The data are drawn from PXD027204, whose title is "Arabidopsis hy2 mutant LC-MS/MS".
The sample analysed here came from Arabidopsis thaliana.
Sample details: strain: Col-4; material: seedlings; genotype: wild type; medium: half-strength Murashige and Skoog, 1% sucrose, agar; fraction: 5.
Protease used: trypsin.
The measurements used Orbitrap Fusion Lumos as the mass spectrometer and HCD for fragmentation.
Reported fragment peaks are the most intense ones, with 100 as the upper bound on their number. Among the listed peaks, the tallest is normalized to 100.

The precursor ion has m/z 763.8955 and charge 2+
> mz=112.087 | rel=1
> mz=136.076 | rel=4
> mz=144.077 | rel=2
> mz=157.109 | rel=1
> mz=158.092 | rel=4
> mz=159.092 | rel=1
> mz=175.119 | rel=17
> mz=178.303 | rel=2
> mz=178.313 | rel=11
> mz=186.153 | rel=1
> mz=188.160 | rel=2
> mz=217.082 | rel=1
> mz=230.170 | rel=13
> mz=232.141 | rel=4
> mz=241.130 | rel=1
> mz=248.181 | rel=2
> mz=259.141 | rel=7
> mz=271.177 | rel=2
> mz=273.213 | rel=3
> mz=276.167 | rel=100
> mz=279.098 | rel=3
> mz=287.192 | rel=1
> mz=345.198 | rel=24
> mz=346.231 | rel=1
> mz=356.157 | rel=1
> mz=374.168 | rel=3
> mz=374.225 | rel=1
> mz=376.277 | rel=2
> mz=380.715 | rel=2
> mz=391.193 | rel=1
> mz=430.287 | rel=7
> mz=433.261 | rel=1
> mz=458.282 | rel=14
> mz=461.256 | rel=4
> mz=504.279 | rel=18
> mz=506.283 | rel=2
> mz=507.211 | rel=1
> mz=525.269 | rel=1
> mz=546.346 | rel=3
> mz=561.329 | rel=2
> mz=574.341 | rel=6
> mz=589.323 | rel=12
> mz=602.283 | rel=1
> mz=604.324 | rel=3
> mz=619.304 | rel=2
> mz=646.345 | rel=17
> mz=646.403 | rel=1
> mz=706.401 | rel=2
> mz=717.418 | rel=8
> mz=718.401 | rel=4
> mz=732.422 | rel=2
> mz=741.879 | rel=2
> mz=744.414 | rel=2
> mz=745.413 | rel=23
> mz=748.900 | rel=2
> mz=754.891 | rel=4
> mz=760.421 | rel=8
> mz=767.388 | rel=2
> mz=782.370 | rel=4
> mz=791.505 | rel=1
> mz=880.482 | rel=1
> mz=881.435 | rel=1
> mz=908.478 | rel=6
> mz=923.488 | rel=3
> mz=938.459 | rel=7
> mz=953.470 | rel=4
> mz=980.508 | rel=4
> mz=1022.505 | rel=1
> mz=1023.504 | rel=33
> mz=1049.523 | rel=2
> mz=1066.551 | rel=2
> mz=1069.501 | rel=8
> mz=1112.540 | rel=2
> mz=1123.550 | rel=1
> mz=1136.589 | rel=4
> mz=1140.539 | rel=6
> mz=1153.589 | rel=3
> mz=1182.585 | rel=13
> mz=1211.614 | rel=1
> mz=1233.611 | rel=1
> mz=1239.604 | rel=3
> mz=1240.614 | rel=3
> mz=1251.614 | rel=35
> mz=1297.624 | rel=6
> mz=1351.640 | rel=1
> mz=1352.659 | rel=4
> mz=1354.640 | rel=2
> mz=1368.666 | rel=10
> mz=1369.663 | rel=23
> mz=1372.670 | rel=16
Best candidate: (tmt)-DIMGVYDLDTR
Conf.: 90%
PTMs: a TMT 6/10/11-plex tag on the N-terminus
Precursor mass error: +7.5 ppm
Bond coverage: 10 of 10
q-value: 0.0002
Observed mass: 1525.776 Da
Peak labels: 175.12 = y1, 276.17 = y2, 391.19 = y3, 504.28 = y4, 619.30 = y5, 782.37 = y6, 881.44 = y7, 938.46 = y8, 1069.50 = y9, 1182.59 = y10, 345.20 = b1, 458.28 = b2, 589.32 = b3, 646.35 = b4, 745.41 = b5, 908.48 = b6, 1023.50 = b7, 1136.59 = b8, 1251.61 = b9, 1352.66 = b10, 157.11 = y1-H2O, 158.09 = y1-NH3, 259.14 = y2-NH3, 374.17 = y3-NH3, 602.28 = y5-NH3, 1233.61 = b9-H2O, 430.29 = a2, 561.33 = a3, 717.42 = a5, 880.48 = a6, 754.89 = precursor-H2O++, 217.08 = int DT, 279.10 = int YD, 507.21 = int YDLD, 112.09 = imm(R-NH3), 136.08 = imm(Y), 230.17 = tag ion
Probably mixed in: (tmt)-GSSIWYGC(cam)VLR/2 at m/z 763.91, with 374.23 = b2, 461.26 = b3, 574.34 = b4, 604.32 = y5, 760.42 = b5, 767.39 = y6, 923.49 = b6, 953.47 = y7, 980.51 = b7, 1066.55 = y8, 1140.54 = b8, 1153.59 = y9, 1239.60 = b9, 1240.61 = y10